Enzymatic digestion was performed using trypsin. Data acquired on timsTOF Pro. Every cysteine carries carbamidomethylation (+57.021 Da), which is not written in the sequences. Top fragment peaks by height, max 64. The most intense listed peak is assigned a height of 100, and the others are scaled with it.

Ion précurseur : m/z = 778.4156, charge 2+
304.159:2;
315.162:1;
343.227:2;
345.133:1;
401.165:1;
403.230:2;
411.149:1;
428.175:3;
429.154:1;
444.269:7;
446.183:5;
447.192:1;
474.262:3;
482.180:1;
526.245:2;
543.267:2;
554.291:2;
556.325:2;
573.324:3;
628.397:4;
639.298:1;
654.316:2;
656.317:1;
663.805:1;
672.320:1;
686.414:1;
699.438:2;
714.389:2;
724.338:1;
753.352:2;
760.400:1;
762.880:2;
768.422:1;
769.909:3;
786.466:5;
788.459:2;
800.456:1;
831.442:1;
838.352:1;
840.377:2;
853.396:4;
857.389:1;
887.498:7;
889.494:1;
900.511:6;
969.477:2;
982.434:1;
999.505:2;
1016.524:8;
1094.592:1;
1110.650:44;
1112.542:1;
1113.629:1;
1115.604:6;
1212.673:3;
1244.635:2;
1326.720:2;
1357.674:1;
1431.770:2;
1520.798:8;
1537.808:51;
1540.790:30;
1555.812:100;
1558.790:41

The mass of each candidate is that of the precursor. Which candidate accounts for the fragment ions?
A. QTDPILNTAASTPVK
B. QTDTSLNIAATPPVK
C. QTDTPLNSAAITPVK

Option: C; peptide: QTDTPLNSAAITPVK. Series b and y, matched ions: 3 for A, 4 for B and 11 for C.

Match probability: 99%
Peak assignments: int LNS (315.162); y3 (343.227); b3 (345.133); b4-H2O (428.175); b4-NH3 (429.154); b4 (446.183); int PLNSAA (554.291); y6 (628.397); b6-NH3 (639.298); b6 (656.317); y7 (699.438); y14++ (714.389); b7-NH3 (753.352); precursor-NH3++ (769.909); y8 (786.466); b8-NH3 (840.377); b8 (857.389); y9 (900.511); b10-NH3 (982.434); y11 (1110.650); b11 (1112.542); y13 (1326.720); precursor (1555.812)